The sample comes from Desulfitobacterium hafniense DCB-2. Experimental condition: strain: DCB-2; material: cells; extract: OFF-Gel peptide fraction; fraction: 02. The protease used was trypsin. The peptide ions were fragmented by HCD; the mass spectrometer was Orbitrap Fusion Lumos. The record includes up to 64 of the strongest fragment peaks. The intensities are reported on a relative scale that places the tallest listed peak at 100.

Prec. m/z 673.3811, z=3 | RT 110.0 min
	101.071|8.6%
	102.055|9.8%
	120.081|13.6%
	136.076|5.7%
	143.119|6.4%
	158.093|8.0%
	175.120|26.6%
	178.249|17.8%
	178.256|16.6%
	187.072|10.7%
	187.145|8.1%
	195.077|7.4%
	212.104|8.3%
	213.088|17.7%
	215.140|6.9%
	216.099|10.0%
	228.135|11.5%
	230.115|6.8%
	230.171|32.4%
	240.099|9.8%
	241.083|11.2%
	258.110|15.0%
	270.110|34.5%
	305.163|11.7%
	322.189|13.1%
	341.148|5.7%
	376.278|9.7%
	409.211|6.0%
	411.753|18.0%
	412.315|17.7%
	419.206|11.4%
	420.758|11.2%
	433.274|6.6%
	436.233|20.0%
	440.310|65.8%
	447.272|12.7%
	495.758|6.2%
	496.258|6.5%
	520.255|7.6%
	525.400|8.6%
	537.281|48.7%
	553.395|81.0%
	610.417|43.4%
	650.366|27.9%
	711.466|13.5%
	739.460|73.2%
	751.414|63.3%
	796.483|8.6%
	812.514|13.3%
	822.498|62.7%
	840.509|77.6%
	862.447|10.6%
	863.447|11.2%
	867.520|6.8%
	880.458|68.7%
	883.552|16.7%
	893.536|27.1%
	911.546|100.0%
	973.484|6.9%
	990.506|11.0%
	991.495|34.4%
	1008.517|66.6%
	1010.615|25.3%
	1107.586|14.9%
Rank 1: [TMT6plex]-PIIGETAVQETLTNFR (prob. 99%)
Modified residues: a TMT 6/10/11-plex tag on the N-terminus; Chemical formula: C87[13C]4H149N22[15N]O28; Monoisotopic mass: 2017.1047 Da; Share of listed intensity explained: 85%; Cleavages seen: 14 of 15; From protein: Beta-lactamase domain protein (Dhaf_0271, B8G0S0); Species: Desulfitobacterium hafniense; Precursor neutral mass: 2017.121 Da; Order taken from the database: P1-I2
What each peak is: [(101.071, "imm Q"), (102.055, "imm E"), (120.081, "imm F"), (158.093, "y1-NH3"), (175.120, "y1"), (187.072, "internal-GE"), (187.145, "internal-TL-CO"), (215.140, "internal-TL"), (216.099, "internal-TN"), (228.135, "internal-VQ"), (230.115, "internal-QE-CO"), (230.171, "intact tag"), (240.099, "internal-QE-H2O"), (258.110, "internal-QE"), (305.163, "y2-NH3"), (322.189, "y2"), (412.315, "a2"), (419.206, "y3-NH3"), (436.233, "y3"), (440.310, "b2"), (495.758, "y8-H2O(2+)"), (496.258, "y8-H2O(2+)+i"), (520.255, "y4-NH3"), (525.400, "a3"), (537.281, "y4"), (553.395, "b3"), (610.417, "b4"), (650.366, "y5"), (711.466, "a5"), (739.460, "b5"), (751.414, "y6"), (812.514, "a6"), (822.498, "b6-H2O"), (840.509, "b6"), (862.447, "y7-H2O"), (863.447, "y7-H2O+i"), (880.458, "y7"), (883.552, "a7"), (893.536, "b7-H2O"), (911.546, "b7"), (990.506, "y8-H2O"), (991.495, "y8-NH3"), (1008.517, "y8"), (1010.615, "b8"), (1107.586, "y9")]